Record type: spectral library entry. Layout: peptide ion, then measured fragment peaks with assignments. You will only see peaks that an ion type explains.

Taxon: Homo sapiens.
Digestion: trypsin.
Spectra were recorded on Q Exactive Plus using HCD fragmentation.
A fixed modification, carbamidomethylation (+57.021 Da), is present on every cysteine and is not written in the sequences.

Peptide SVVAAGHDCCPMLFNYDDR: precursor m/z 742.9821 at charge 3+
(120.0808 225) = immonium F
(159.1129 856) = a2
(175.1194 376) = y1
(187.1078 553) = b2
(286.1759 167) = b3
(290.1470 352) = y2
(568.2353 143) = y4
(577.7371 147) = b11^2+
(682.2805 388) = y5
(829.3499 1000) = y6
(897.3945 148) = b9
(942.4283 608) = y7
(971.4006 230) = y16^2+
(1020.9295 367) = y17^2+
(1057.4244 414) = b10
(1073.4587 121) = y8
(1170.5267 328) = y9
(1285.5209 183) = b12
Confidence in the match: near certain, 99%